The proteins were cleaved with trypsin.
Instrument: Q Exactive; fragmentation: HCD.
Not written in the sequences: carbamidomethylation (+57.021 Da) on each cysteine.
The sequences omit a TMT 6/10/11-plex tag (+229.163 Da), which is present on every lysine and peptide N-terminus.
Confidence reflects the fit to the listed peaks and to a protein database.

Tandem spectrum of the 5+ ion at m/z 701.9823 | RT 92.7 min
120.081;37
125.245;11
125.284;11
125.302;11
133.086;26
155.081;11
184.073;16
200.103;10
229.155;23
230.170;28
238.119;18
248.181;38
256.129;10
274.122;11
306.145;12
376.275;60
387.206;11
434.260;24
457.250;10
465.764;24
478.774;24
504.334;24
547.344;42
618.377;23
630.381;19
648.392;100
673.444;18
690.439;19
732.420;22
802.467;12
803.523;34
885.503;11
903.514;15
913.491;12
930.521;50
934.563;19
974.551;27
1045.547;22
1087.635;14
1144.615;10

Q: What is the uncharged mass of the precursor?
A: From (m/z − 1.00728) × 5 we get 3504.875 Da.

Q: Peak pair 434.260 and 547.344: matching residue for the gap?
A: With a residue mass of 113.084, leucine or isoleucine (L/I) matches the gap of 113.084.

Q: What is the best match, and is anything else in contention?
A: GFITPGTALCLLEAQAATGFIVDPTNNQK
Confidence: 99%

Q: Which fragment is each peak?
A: imm(F) at 120.081; internal PG at 155.081; internal AQ at 200.103; tag ion at 230.170; internal TPG-H2O at 238.119; internal TPG at 256.129; internal LC at 274.122; internal TGF at 306.145; y1 at 376.275; internal LCL at 387.206; b2 at 434.260; y6-NH3^2 at 457.250; y6^2 at 465.764; y2 at 504.334; b3 at 547.344; y3 at 618.377; b4-H2O at 630.381; b4 at 648.392; y4 at 732.420; b6 at 802.467; b7-H2O at 885.503; b7 at 903.514; y6-NH3 at 913.491; y6 at 930.521; b8 at 974.551; y7 at 1045.547; b9 at 1087.635; y8 at 1144.615

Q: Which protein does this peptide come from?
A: Epiplakin (A0A8C5CCK4), residues 935 to 963.